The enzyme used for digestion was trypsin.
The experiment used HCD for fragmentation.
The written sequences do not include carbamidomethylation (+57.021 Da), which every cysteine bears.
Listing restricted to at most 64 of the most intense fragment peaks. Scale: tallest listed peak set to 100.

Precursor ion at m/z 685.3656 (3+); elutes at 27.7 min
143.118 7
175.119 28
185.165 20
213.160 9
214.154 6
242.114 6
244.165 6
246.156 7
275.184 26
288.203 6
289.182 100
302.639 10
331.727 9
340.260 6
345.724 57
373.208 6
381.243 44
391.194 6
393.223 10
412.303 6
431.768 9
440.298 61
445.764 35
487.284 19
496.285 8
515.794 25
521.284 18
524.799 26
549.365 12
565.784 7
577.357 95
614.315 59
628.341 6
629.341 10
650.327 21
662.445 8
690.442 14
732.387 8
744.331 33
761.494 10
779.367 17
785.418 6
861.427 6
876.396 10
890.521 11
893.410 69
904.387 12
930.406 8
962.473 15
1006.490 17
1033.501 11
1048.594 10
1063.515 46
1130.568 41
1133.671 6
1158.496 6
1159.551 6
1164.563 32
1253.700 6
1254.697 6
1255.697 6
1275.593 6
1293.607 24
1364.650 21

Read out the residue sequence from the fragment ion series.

The precursor sits at m/z 685.3656 with charge 3+, so the neutral mass is 2053.075 Da.

The y ions, taken from the C-terminus, build up from water plus a proton (19.018):
y1 175.119: +156.101 = R
y2 246.156: +71.037 = A
y3 393.223: +147.067 = F
y4 521.284: +128.061 = Q
y5 650.327: +129.043 = E
y6 779.367: +129.040 = E
y7 893.410: +114.043 = N
y8 1006.490: +113.080 = L/I
y9 1063.515: +57.025 = G
y10 1164.563: +101.048 = T
y11 1293.607: +129.044 = E
y12 1364.650: +71.043 = A
Delta mass, final y ion to intact peptide (MH+): 689.43 = a gap, left open

b series from the N-terminal end, starting value H+ (1.007):
b ion 440.298: +439.291 = a gap, left open
b ion 577.357: +137.059 = H
b ion 690.442: +113.085 = L/I
b ion 890.521: +200.079 = perhaps A + E (order unknown)
b ion 1048.594: +158.073 = perhaps A + S, or G + T (order unknown)

Putting the steps together: <gap 439.291>HLAETGLNEEQFAR. This is not a full sequence. Each L may be isoleucine.

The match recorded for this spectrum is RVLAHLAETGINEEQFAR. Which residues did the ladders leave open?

439.291: RVLA, 439.291 by calculation
Whole peptide: calculated 2053.070 Da, measured 2053.075.

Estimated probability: 99%
Ion assignments: y1 (175.12); VL-CO internal (185.17); VL internal (213.16); y2 (246.16); b5^2 (289.18); b6^2 (345.72); b7^2 (381.24); y3 (393.22); a4 (412.30); b4 (440.30); b8^2 (445.76); b9-H2O^2 (487.28); b9^2 (496.29); b10-H2O^2 (515.79); y4 (521.28); b10^2 (524.80); a5 (549.37); b5 (577.36); y5 (650.33); a6 (662.45); b6 (690.44); y6 (779.37); b8 (890.52); y7 (893.41); y8 (1006.49); b10 (1048.59); y9 (1063.52); y10 (1164.56); y11-H2O (1275.59); y11 (1293.61); y12 (1364.65)
Likely also present: SGPPATEILDESR, 2+, precursor 686.34. Ions: b3 (242.11); y3 (391.19); y6 (732.39); y7 (861.43); y8 (962.47); y10 (1130.57)